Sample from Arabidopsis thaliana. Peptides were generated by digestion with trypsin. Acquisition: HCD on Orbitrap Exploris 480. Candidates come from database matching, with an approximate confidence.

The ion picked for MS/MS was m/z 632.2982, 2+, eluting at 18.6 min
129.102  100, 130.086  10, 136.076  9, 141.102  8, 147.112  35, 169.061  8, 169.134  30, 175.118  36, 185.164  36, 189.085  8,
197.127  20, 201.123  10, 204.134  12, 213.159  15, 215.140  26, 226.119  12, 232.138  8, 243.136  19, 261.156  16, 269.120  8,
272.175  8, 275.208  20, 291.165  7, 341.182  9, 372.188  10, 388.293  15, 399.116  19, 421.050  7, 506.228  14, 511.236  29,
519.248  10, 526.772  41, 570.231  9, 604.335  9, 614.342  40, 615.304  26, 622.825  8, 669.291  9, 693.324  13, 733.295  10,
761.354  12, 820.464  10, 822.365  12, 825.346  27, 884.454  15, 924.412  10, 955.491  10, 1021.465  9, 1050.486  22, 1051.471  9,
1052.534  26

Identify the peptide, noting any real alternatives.
EIPVASM[Oxidation]DNSGK
How sure: firm, 99%

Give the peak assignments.
- 129.10: y1-H2O
- 130.09: y1-NH3
- 147.11: y1
- 204.13: y2
- 215.14: a2
- 243.14: b2
- 291.17: y3
- 511.24: y10 2+
- 825.35: y8
- 924.41: y9
- 1021.47: y10

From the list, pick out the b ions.
b2.